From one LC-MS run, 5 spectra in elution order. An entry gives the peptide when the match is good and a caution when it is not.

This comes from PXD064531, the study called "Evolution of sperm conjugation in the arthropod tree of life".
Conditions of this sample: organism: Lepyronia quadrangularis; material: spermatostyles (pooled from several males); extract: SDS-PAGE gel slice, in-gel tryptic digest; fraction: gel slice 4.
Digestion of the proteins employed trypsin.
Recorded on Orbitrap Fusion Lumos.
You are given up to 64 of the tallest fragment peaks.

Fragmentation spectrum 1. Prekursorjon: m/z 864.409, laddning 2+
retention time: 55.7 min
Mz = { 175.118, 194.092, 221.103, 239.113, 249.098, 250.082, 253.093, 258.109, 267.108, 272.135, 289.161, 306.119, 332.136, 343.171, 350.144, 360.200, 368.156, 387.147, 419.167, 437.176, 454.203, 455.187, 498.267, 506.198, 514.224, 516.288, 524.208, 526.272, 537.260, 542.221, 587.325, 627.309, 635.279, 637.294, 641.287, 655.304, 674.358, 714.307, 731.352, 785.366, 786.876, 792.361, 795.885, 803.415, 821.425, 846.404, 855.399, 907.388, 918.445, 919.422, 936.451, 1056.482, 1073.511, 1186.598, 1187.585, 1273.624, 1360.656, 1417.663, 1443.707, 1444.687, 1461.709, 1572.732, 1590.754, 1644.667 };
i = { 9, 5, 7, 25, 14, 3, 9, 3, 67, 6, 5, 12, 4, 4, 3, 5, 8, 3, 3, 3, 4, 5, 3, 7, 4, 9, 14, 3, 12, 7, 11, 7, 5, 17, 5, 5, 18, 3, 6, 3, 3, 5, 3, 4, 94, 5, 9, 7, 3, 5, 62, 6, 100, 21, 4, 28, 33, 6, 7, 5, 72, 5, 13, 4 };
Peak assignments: {"175.118": "y1 +R", "289.161": "y2 +N", "360.200": "y3 +A", "516.288": "y5 +GV", "587.325": "y6 +A", "674.358": "y7 +S", "821.425": "y8 +F", "936.451": "y9 +D", "1073.511": "y10 +H", "537.260": "y10 2+", "1186.598": "y11 +I", "1273.624": "y12 +S", "1360.656": "y13 +S", "1461.709": "y14 +T", "731.352": "y14 2+", "1590.754": "y15 +E", "795.885": "y15 2+", "267.108": "b2 +HE", "368.156": "b3 +T", "455.187": "b4 +S", "542.221": "b5 +S", "655.304": "b6 +I", "792.361": "b7 +H", "907.388": "b8 +D", "454.203": "b8 2+", "635.279": "b12 2+", "272.135": "y2-NH3", "343.171": "y3-NH3", "803.415": "y8-H2O", "918.445": "y9-H2O", "919.422": "y9-NH3", "1056.482": "y10-NH3", "1443.707": "y14-H2O", "1444.687": "y14-NH3", "1572.732": "y15-H2O", "786.876": "y15-H2O 2+", "249.098": "b2-H2O", "350.144": "b3-H2O", "437.176": "b4-H2O", "524.208": "b5-H2O", "637.294": "b6-H2O", "239.113": "a2", "514.224": "a5", "627.309": "a6", "855.399": "parent-H2O 2+", "253.093": "internal HD"}
Call: HETSSIHDFSAGVANR
Match probability: 99%
Could also be: nothing close
Mods: none
Chemical formula: C72H110N24O26
Calculated monoisotopic mass: 1726.8023 Da
Matched intensity: 90%

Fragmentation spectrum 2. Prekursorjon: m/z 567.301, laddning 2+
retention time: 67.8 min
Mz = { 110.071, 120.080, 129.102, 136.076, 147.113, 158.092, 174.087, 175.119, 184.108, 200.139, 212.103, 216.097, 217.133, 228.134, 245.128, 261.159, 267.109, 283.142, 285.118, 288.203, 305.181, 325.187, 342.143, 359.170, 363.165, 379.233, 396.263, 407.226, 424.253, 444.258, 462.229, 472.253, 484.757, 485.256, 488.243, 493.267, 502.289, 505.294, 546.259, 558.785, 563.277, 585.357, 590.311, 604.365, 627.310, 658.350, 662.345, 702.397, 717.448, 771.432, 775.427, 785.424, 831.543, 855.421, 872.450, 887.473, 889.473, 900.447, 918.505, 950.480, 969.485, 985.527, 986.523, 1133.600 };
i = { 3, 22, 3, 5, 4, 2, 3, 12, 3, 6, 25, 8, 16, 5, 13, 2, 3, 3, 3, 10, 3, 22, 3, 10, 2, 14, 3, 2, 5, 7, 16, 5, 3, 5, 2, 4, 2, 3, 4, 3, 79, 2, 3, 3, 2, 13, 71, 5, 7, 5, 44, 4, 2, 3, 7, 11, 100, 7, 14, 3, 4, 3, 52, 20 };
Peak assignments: {"175.119": "y1 +R", "563.277": "y5", "662.345": "y6 +V", "775.427": "y7 +L", "889.473": "y8 +N", "986.523": "y9 +P", "245.128": "b2 +FP", "359.170": "b3 +N", "472.253": "b4 +L", "658.350": "b6 +VS", "158.092": "y1-NH3", "872.450": "y8-NH3", "484.757": "y9-H2O 2+", "485.256": "y9-NH3 2+", "342.143": "b3-NH3", "217.133": "a2", "444.258": "a4", "558.785": "parent-NH3 2+", "184.108": "internal PN-CO", "200.139": "internal NL-CO", "212.103": "internal PN", "228.134": "internal NL", "325.187": "internal PNL", "424.253": "internal PNLV", "120.080": "immonium F"}
Call: FPNLVSGTE[+14.0157]R
Match probability: 30%
Could also be: nothing close

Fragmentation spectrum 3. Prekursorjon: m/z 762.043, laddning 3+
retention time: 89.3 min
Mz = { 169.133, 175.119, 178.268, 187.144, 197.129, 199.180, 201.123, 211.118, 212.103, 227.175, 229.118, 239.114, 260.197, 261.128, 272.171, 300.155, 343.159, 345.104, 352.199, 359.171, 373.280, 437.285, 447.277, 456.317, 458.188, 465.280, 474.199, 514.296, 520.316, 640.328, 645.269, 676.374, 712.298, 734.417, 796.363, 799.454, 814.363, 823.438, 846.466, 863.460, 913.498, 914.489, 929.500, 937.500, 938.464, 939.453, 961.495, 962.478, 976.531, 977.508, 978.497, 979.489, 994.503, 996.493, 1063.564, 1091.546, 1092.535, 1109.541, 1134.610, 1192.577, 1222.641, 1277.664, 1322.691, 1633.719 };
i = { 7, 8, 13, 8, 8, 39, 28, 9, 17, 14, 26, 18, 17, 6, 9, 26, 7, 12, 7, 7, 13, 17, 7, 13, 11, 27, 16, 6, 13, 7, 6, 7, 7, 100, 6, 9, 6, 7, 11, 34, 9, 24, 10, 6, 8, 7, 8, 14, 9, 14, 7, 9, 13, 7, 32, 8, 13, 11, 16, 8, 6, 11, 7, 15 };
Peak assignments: no ion series assigned
Call: not identified

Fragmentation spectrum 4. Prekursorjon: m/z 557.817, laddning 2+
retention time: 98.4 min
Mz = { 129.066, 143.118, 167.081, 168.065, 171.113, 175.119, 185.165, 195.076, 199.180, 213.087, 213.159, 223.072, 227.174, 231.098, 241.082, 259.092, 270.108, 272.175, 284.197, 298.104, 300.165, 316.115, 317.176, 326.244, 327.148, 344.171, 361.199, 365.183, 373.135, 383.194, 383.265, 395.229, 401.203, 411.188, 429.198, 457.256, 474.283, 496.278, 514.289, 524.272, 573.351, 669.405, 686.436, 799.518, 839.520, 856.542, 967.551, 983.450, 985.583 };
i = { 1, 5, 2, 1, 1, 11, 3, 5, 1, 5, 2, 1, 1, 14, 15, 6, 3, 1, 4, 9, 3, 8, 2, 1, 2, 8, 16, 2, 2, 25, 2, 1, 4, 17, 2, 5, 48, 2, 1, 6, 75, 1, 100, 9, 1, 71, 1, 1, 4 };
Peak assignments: {"175.119": "y1 +R", "361.199": "y2 +W", "474.283": "y3 +L", "573.351": "y4 +V", "686.436": "y5 +L", "799.518": "y6 +L", "856.542": "y7 +G", "985.583": "y8 +E", "259.092": "b2 +EE", "316.115": "b3 +G", "429.198": "b4 +L", "344.171": "y2-NH3", "457.256": "y3-NH3", "669.405": "y5-NH3", "839.520": "y7-NH3", "241.082": "b2-H2O", "298.104": "b3-H2O", "411.188": "b4-H2O", "524.272": "b5-H2O", "231.098": "a2", "401.203": "a4", "143.118": "internal GL-CO", "171.113": "internal GL", "185.165": "internal LV-CO", "199.180": "internal LL-CO", "213.159": "internal LV", "227.174": "internal LL", "284.197": "internal GLL", "326.244": "internal LLV", "383.265": "internal GLLV"}
Call: EEGLLVLWR
Match probability: 99%
Could also be: nothing close
Mods: none
Chemical formula: C52H83N13O14
Calculated monoisotopic mass: 1113.6182 Da
Matched intensity: 88%

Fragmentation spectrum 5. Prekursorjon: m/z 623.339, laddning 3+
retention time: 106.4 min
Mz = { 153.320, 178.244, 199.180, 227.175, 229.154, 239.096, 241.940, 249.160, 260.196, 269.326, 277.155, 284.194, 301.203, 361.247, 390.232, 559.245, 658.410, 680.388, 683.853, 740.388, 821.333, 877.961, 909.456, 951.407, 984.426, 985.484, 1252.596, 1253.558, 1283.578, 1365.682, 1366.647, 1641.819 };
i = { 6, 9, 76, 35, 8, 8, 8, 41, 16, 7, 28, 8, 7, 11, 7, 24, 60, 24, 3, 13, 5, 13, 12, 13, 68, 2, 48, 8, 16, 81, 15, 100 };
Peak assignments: {"260.196": "y2 +LK", "361.247": "y3 +T", "658.410": "y6 +PSI", "909.456": "y8 +ND[+21.9819]", "1252.596": "y11 +DEV", "1365.682": "y12 +L", "1641.819": "y14 +YL", "877.961": "y15 2+ +L", "227.175": "b2 +LL", "390.232": "b3 +Y", "229.154": "y4-NH3 2+", "199.180": "a2", "249.160": "internal LY-CO", "277.155": "internal LY"}
Call: LLYLLDEVNDPSITLK, carrying a sodium ion in place of a proton (+21.982 Da) at an undetermined site
Match probability: 90%
Could also be: nothing close